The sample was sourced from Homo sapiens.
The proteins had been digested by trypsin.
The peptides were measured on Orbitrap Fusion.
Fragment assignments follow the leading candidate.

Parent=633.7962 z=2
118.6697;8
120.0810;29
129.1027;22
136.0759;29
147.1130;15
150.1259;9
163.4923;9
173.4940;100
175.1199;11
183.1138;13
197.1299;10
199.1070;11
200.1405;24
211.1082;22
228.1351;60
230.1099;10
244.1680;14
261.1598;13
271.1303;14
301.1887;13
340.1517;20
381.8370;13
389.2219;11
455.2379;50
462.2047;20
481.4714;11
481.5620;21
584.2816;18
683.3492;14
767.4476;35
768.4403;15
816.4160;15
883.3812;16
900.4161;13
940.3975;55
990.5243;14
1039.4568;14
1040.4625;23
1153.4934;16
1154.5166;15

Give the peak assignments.
147.1130 y1, 244.1680 y2, 301.1887 y3, 462.2047 y4, 883.3812 y7, 940.3975 y8, 1039.4568 y9, 1153.4934 y10, 228.1351 b2, 129.1027 y1-H2O, 211.1082 b2-NH3, 200.1405 a2, 120.0810 immonium F

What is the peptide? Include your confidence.
INVGC(+58.01)IFC(+58.01)GPK
Estimated confidence: firm, 99%

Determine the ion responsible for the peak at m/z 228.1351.
The ion observed at m/z 228.1351 is b2. It represents the first 2 residues (IN), charge 1+.

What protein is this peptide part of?
HBS1-like protein (HBS1L, Q9Y450), residues 562 to 572.

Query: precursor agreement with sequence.
The m/z calculates to 633.7965, so the error is -0.5 ppm.